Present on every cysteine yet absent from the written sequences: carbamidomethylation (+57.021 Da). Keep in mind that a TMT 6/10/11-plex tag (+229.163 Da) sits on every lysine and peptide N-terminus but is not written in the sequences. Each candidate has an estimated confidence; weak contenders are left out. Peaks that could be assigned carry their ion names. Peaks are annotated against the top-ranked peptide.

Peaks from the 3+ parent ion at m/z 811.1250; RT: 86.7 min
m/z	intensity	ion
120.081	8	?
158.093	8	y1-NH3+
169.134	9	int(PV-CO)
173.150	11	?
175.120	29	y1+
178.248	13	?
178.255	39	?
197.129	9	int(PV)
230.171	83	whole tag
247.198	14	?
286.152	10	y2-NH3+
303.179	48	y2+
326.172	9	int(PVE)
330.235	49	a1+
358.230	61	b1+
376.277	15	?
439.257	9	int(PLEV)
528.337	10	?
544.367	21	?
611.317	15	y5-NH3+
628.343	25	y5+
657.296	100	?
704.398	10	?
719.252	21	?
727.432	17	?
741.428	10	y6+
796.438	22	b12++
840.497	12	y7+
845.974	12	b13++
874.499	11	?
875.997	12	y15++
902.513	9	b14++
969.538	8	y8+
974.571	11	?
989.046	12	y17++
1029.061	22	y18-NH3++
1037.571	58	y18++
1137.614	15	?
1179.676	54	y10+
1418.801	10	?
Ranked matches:
1. QPPENSTIRPLEVIPVEQR 99%
Theoretical neutral mass: 2430.3434 Da
Explained intensity: 65%
Backbone bonds with an ion: 10 of 18
Measured neutral mass: 2430.353 Da

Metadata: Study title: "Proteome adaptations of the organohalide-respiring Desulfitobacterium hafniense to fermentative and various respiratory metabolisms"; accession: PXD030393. The biological source of the sample is Desulfitobacterium hafniense DCB-2. Recorded for this sample: strain: DCB-2; material: cells; extract: OFF-Gel peptide fraction; fraction: 02. Digest: trypsin. The instrument was Orbitrap Fusion Lumos, and the fragmentation method was HCD.